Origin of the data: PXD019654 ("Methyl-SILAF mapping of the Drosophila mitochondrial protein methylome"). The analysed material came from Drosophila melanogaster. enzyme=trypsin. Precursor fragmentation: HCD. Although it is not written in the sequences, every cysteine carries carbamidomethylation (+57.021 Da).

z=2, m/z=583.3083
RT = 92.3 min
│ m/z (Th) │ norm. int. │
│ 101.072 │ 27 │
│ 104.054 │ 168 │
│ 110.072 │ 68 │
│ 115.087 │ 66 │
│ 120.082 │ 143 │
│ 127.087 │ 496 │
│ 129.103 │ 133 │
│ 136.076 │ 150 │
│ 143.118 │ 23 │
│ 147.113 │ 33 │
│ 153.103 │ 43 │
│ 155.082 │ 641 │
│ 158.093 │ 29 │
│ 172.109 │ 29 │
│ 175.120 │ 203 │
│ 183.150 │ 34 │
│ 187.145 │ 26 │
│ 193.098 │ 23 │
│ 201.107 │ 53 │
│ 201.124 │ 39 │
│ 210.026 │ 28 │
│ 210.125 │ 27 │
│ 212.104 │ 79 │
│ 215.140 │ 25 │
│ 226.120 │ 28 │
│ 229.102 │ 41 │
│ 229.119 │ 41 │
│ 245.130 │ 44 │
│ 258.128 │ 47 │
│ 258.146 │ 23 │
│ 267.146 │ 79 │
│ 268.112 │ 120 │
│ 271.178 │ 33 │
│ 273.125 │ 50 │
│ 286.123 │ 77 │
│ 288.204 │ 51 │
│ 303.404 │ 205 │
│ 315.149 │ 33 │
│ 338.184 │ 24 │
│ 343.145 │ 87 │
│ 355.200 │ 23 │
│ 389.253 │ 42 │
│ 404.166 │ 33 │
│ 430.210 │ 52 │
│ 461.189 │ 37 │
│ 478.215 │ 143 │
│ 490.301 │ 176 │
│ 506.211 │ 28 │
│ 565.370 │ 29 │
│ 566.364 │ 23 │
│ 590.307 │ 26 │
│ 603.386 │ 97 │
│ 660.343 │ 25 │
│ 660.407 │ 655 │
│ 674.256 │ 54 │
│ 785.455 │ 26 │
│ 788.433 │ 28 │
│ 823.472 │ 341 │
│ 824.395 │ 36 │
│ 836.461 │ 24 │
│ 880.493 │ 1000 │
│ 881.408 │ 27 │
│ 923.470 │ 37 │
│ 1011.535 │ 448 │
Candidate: GPMGYGITTIR [high, 99%]
Monoisotopic mass: 1164.5961 Da
Precursor error: +5.1 ppm
Bonds covered: 9 of 10
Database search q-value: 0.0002
Protein match: 2-oxoisovalerate dehydrogenase subunit alpha (Bckdha, Q9VHB8)
Residues: 281-291
Taxon: Drosophila melanogaster
Measured neutral mass: 1164.602 Da
Fragment matches:
104.054  imm M
127.087  a2
136.076  imm Y
155.082  b2
158.093  y1-NH3
175.120  y1
187.145  internal-IT-CO
201.107  internal-PM-CO
215.140  internal-IT
229.102  internal-PM
258.128  a3
268.112  b3-H2O
271.178  y2-NH3
286.123  b3
288.204  y2
315.149  a4
343.145  b4
389.253  y3
478.215  a5
490.301  y4
506.211  b5
603.386  y5
660.407  y6
823.472  y7
880.493  y8
1011.535  y9